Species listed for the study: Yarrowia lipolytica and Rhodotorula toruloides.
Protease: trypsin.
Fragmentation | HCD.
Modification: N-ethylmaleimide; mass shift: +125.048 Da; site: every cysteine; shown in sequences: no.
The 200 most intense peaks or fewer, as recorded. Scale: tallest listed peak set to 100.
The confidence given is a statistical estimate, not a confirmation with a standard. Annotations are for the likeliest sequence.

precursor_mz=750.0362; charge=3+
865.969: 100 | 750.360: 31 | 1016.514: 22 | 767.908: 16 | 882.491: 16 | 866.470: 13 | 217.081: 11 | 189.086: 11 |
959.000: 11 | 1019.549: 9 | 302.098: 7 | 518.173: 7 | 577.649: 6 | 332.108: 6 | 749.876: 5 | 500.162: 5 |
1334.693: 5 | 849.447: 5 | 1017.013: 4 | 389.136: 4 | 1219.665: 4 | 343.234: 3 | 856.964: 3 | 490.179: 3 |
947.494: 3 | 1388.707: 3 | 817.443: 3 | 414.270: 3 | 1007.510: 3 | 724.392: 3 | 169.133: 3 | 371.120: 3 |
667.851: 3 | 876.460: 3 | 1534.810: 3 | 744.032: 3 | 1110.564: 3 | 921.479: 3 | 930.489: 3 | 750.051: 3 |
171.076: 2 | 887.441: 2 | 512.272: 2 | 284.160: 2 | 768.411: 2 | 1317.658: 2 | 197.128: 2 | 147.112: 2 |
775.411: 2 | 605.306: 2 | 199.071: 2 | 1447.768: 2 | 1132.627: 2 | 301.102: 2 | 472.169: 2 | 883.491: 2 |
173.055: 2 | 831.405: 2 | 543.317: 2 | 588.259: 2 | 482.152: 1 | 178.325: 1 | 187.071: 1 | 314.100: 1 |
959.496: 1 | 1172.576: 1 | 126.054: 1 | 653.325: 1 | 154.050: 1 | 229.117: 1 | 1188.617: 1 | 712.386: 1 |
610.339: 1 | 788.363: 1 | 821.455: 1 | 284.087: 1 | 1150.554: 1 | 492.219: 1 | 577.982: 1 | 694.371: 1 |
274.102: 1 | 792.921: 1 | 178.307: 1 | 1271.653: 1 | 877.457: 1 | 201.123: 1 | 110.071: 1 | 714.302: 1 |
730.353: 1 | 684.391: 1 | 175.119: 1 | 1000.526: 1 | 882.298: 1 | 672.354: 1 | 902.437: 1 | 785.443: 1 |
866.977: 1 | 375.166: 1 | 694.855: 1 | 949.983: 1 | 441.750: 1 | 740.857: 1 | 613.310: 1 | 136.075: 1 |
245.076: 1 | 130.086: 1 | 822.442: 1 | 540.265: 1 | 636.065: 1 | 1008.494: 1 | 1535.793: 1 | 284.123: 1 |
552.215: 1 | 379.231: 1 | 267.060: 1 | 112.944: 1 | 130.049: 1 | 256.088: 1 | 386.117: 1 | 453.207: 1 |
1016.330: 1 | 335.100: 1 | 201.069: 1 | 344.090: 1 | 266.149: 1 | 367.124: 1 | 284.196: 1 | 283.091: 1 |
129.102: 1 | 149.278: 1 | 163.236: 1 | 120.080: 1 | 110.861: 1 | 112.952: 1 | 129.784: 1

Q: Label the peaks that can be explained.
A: y_16 2+ = 865.969; y_19 2+ = 1016.514; y_14 2+ = 767.908; y_8 = 882.491; y_16 2+ 13C = 866.470; b_2 = 217.081; a_2 = 189.086; y_18 2+ = 959.000; y_9 = 1019.549; internal EDG = 302.098; b_5 = 518.173; b_3 = 332.108; b_5-H2O = 500.162; y_12 = 1334.693; y_19 2+ 13C = 1017.013; y_11 = 1219.665; y_3 = 343.234; y_16-H2O 2+ = 856.964; a_5 = 490.179; y_15 2+ = 817.443; y_4 = 414.270; y_19-H2O 2+ = 1007.510; y_13 2+ = 724.392; internal PV-CO = 169.133; b_4-H2O = 371.120; y_12 2+ = 667.851; y_14 = 1534.810; precursor-H2O 3+ = 744.032; y_17-H2O 2+ = 921.479; y_17 2+ = 930.489; internal PVSLD = 512.272; internal PVS = 284.160; y_14 2+ 13C = 768.411; y_12-NH3 = 1317.658; internal PV = 197.128; y_1 = 147.112; b_2-H2O = 199.071; y_13 = 1447.768; y_10 = 1132.627; y_8 13C = 883.491; internal DG = 173.055; y_5 = 543.317; internal GE = 187.071; b_3-H2O = 314.100; y_18 2+ 13C = 959.496; internal LD = 229.117; y_11 2+ = 610.339; internal EDG-H2O = 284.087; internal SL = 201.123; Imm-H = 110.071; y_6 = 672.354; y_7 = 785.443; y_16 2+ 13C2 = 866.977; y_8 2+ = 441.750; internal ED = 245.076; y_1-NH3 = 130.086; internal PLEEA = 540.265; internal GEP = 284.123; internal DSLH = 453.207; internal PVS-H2O = 266.149; y_1-H2O = 129.102

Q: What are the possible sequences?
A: SEDGEPVSLDSLHPLEEAPVK
Est. probability: 99%
Lower-ranked matches: nothing close

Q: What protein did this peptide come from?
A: BY PROTMAP: gi|342319728|gb|EGU11675.1| Proteasome subunit alpha type [Rhodotorula glutinis ATCC 204091] (FGENESH: predicted gene_6.402, A0A0K3CCZ4, Rhodotorula toruloides), residues 577 to 597.

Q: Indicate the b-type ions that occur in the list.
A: b2, b3 and b5.